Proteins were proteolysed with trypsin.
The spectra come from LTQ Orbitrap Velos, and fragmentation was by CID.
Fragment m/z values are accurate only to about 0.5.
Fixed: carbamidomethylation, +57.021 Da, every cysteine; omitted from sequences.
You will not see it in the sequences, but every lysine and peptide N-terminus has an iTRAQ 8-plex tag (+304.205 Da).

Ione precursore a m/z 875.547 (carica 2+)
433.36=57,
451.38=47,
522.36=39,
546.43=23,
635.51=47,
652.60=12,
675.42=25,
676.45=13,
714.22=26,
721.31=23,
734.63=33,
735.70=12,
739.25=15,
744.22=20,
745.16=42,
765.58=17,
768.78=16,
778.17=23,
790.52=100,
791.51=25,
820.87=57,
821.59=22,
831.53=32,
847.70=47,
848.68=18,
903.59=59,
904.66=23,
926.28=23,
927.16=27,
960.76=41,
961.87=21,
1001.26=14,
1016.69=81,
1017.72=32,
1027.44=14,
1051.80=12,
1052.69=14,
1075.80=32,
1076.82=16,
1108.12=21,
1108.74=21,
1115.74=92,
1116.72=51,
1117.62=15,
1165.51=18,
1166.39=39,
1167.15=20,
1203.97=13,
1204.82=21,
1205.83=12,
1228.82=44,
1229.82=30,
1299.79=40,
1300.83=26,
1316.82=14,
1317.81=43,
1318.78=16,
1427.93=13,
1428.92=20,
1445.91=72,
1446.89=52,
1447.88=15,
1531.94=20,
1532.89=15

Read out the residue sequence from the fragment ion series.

Precursor m/z 875.547, charge 2+, neutral mass 1749.079 Da.

y ions, from the C-terminus, starting at water plus a proton (19.018):
y1 451.38: +432.36 = K(+304.21)
y2 522.36: +70.98 = A
y3 635.51: +113.15 = L/I
y4 734.63: +99.12 = V
y5 847.70: +113.07 = L/I
y6 960.76: +113.06 = L/I
y7 1075.80: +115.04 = D
y8 1204.82: +129.02 = E
y9 1317.81: +112.99 = L/I
From the final y ion to the full peptide (MH+): 432.28 = Q with the terminal +304.21

b fragments, read from the N-terminus, starting with one proton (1.007):
b1 433.36: +432.35 = Q with the terminal +304.21
b2 546.43: +113.07 = L/I
b3 675.42: +128.99 = E
b4 790.52: +115.10 = D
b5 903.59: +113.07 = L/I
b6 1016.69: +113.10 = L/I
b7 1115.74: +99.05 = V
b8 1228.82: +113.08 = L/I
b9 1299.79: +70.97 = A
From the last b ion up to MH+ less water: 432.29 = K(+304.21)

Assigned peptide QLEDILVLAK, theoretical mass 1749.086 Da. Note that the steps do not separate L from I.

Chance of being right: 0.99
Interpreted peaks: b1 433.36, y1 451.38, y2 522.36, b2 546.43, y3 635.51, b3 675.42, b3 13C 676.45, y4 734.63, y4 13C 735.70, b4 790.52, b4 13C 791.51, y5 847.70, y5 13C 848.68, b5 903.59, b5 13C 904.66, y6 960.76, y6 13C 961.87, b6 1016.69, b6 13C 1017.72, y7 1075.80, y7 13C 1076.82, b7 1115.74, b7 13C 1116.72, y8 1204.82, y8 13C 1205.83, b8 1228.82, b8 13C 1229.82, b9 1299.79, b9 13C 1300.83, y9 1317.81, y9 13C 1318.78